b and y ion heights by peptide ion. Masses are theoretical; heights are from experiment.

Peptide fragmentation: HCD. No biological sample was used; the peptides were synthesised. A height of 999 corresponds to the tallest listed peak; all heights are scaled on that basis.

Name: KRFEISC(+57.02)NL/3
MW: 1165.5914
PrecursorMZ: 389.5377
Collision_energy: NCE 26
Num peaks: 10
132.102 588 y1+
337.703 517 b5++
381.219 999 b6++
461.234 581 b7++
518.256 865 b8++
519.755 161 y8++
561.314 309 b4+
674.398 488 b5+
761.430 276 b6+
921.461 108 b7+

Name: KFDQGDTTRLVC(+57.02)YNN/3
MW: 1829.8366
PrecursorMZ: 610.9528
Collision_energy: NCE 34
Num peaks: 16
133.061 887 y1+
247.104 205 y2+
276.171 136 b2+
391.198 200 b3+
410.167 26 y3+
519.256 41 b4+
525.254 497 b9++
576.278 41 b5+
581.796 483 b10++
631.330 999 b11++
691.305 125 b6+
711.346 737 b12++
792.877 147 b13++
849.899 171 b14++
1049.501 29 b9+
1261.654 34 b11+

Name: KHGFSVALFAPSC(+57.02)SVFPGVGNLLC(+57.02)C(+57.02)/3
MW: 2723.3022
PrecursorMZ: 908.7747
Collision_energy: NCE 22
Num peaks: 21
179.048 372 y1+
339.079 999 y2+
452.163 119 y3+
494.274 259 b9++
529.793 394 b10++
727.389 38 b7+
736.312 123 y6+
745.366 43 b14++
794.901 185 b15++
840.473 44 b8+
868.435 457 b16++
987.541 105 b9+
989.454 450 y9+
995.006 110 b19++
1058.578 163 b10+
1080.538 102 b21++
1136.523 141 y10+
1137.080 215 b22++
1193.622 383 b23++
1242.663 60 b12+
1273.638 140 b24++

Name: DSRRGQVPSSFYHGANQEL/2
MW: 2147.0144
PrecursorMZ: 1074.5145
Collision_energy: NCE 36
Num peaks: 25
132.102 11 y1+
359.167 60 b3+
389.203 16 y3+
515.268 78 b4+
572.290 21 b5+
609.305 24 b11++
631.305 28 y6+
690.836 54 b12++
700.349 39 b6+
759.366 118 b13++
768.363 261 y7+
787.877 81 b14++
788.873 16 y14++
799.417 62 b7+
823.395 110 b15++
880.417 149 b16++
931.427 99 y8+
944.446 77 b17++
973.485 21 y17++
1008.967 435 b18++
1017.001 999 y18++
1078.495 25 y9+
1165.527 29 y10+
1217.602 19 b11+
1349.612 94 y12+

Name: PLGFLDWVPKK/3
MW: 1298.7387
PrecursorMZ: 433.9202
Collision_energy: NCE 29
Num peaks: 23
147.113 80 y1+
186.634 50 y3++
211.144 83 b2+
236.168 33 y4++
268.166 76 b3+
275.208 79 y2+
329.208 69 y5++
372.261 999 y3+
386.721 25 y6++
415.234 222 b4+
443.263 32 y7++
471.329 196 y4+
516.797 27 y8++
528.318 114 b5+
545.308 116 y9++
601.850 54 y10++
643.345 329 b6+
657.408 100 y5+
772.435 128 y6+
829.424 113 b7+
885.519 51 y7+
928.493 6 b8+
1089.609 9 y9+

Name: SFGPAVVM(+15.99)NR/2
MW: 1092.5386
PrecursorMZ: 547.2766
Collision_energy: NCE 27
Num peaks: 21
175.119 13 y1+
235.108 219 b2+
289.162 37 y2+
292.129 115 b3+
317.671 7 y5++
353.189 12 y6++
389.182 7 b4+
401.716 945 y7++
430.226 999 y8++
436.197 146 y3+
460.219 40 b5+
503.761 57 y9++
535.266 577 y4+
559.287 46 b6+
634.334 263 y5+
658.356 6 b7+
705.371 174 y6+
802.424 160 y7+
805.391 3 b8+
859.445 398 y8+
1006.514 1 y9+

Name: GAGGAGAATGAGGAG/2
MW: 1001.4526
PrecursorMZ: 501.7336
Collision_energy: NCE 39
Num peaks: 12
129.066 936 b2+
147.076 999 y2+
186.087 806 b3+
204.098 183 y3+
243.109 554 b4+
261.119 220 y4+
314.146 576 b5+
371.167 180 b6+
442.204 194 b7+
614.289 161 b9+
671.311 491 b10+
742.348 129 b11+

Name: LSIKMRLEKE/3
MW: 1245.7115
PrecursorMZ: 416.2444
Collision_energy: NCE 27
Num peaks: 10
148.060 237 y1+
201.123 108 b2+
276.155 67 y2+
403.215 53 y6++
467.263 285 y7++
523.805 362 y8++
550.336 91 b9++
567.321 999 y9++
805.424 97 y6+
933.519 111 y7+

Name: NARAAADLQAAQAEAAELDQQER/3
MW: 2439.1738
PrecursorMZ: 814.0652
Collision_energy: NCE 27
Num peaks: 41
175.119 141 y1+
304.162 121 y2+
335.667 23 b7++
392.209 179 b8++
413.226 28 b4+
432.220 170 y3+
456.238 725 b9++
484.263 100 b5+
491.757 999 b10++
527.275 411 b11++
530.257 18 y9++
555.300 108 b6+
560.279 317 y4+
591.305 293 b12++
626.823 692 b13++
630.297 21 y11++
670.327 397 b7+
675.306 599 y5+
691.345 267 b14++
694.326 25 y12++
726.863 222 b15++
729.845 17 y13++
762.382 72 b16++
783.411 325 b8+
788.390 554 y6+
826.903 64 b17++
883.445 52 b18++
911.469 446 b9+
917.432 657 y7+
982.506 303 b10+
988.469 737 y8+
1053.544 450 b11+
1059.506 576 y9+
1181.602 196 b12+
1188.549 489 y10+
1252.639 83 b13+
1259.586 372 y11+
1381.682 54 b14+
1387.645 158 y12+
1458.682 59 y13+
1529.719 18 y14+

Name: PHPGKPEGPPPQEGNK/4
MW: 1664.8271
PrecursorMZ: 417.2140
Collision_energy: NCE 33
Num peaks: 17
147.113 89 y1+
235.119 207 b2+
261.156 75 y2+
318.177 279 y3+
332.172 999 b3+
332.175 999 b10+++
364.526 155 b11+++
400.706 140 b8++
447.220 423 y4+
449.233 603 b9++
450.226 106 b13+++
497.759 351 b10++
546.285 120 b11++
575.278 91 y5+
575.280 91 y11++
610.315 67 b12++
672.331 250 y6+

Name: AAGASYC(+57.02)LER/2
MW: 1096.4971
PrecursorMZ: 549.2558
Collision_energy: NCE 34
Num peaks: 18
136.074 413 imm Y
143.081 468 b2+
175.119 368 y1+
200.103 672 b3+
271.140 150 b4+
304.162 124 y2+
358.172 42 b5+
370.673 91 y5++
414.189 112 y6++
417.246 138 y3+
478.219 32 y8++
513.737 35 y9++
577.276 547 y4+
740.340 504 y5+
827.372 967 y6+
898.409 200 y7+
955.430 999 y8+
1026.467 78 y9+

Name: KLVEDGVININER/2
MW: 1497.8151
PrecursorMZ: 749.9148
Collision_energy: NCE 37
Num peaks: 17
175.119 343 y1+
242.186 135 b2+
304.162 52 y2+
341.255 155 b3+
418.204 82 y3+
531.289 77 y4+
585.324 94 b5+
645.331 208 y5+
741.414 113 b7+
758.416 398 y6+
857.484 109 y7+
914.505 999 y8+
968.541 21 b9+
1029.532 546 y9+
1158.575 633 y10+
1257.643 660 y11+
1370.727 233 y12+